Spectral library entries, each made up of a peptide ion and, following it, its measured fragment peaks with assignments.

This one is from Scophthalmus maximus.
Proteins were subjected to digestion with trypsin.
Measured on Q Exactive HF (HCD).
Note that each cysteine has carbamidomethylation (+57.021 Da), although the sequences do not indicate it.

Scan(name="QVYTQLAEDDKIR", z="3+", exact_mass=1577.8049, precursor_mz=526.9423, mz=[120.0807,129.1022,136.0757,147.1127,175.1188,181.0607,183.1129,197.1286,200.1395,215.1391,216.0980,217.0804,225.1236,245.0767,249.1237,288.2037,340.1500,389.6903,423.7209,451.2677,520.9399,535.2869,535.7791,561.3241,566.2949,594.8140,602.2949,646.3537,676.3464,676.8458,677.3292,695.3359,708.3932,775.3954,778.3730,810.3625,837.4326,846.4323,948.4699,959.5208], intensity=[0.15,0.13,0.46,0.13,0.38,0.19,0.20,0.47,0.22,0.55,0.55,0.16,0.25,0.22,0.15,0.23,0.17,0.23,0.12,0.34,0.21,0.14,0.19,0.14,0.55,0.19,0.17,0.15,0.14,0.15,0.16,0.40,0.32,0.26,0.27,1.00,0.77,0.41,0.15,0.16], ion=["","","Y immonium","","y1","","","","a2","","","","","","","y2","","","y7++","","parent-H2O+++","y9-H2O++","y9-NH3++","","","y10++","b5-H2O","y5","y11++","y11++ isotope","","","","y6","","","","y7","","y8"])
Match probability: 99%